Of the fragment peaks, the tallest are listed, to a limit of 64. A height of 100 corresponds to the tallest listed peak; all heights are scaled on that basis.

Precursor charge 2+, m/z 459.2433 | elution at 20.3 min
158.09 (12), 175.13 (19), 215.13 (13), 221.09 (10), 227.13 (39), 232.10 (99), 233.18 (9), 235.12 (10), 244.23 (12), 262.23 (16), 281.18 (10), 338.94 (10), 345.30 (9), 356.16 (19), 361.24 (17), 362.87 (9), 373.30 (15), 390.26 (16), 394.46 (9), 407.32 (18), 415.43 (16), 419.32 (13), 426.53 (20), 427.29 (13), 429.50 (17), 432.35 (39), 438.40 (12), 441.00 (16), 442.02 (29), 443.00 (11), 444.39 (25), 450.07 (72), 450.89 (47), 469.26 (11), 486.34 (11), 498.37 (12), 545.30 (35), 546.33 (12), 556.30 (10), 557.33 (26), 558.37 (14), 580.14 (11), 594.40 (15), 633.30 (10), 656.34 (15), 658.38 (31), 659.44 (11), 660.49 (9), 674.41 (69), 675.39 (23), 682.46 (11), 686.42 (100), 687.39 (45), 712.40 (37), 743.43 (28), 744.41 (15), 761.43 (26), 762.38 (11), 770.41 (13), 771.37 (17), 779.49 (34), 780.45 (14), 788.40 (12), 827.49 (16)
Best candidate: SRELAEGR (very high, 99%)
PTMs: none
Bond coverage: 6 of 7
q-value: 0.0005
Neutral mass: 916.472 Da
Matched peaks:
b6: 686.42
y2: 232.10
precursor-H2O^2+: 450.07
y6: 674.41
b6 isotope: 687.39
b2-NH3: 227.13
y4: 432.35
y5: 545.30
b7: 743.43
b5: 557.33
y6 isotope: 675.39
y1: 175.13
b3-NH3: 356.16
y3: 361.24
y6-H2O: 656.34
b3: 373.30
b7 isotope: 744.41
y2-NH3: 215.13
b2: 244.23
y5 isotope: 546.33
b4: 486.34
b4-NH3: 469.26
a3: 345.30

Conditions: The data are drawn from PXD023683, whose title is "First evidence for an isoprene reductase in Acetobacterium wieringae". Conditions of this sample: organism: enrichment culture (Acetobacterium wieringae and Comamonas sp.); material: cells; medium: H2/bicarbonate minimal medium; treatment: no isoprene; time: 10 days. Digestion was done with trypsin. Fragmentation: HCD; instrument: Orbitrap Fusion Lumos. Fragment masses are of low resolution, good to about 0.5 m/z.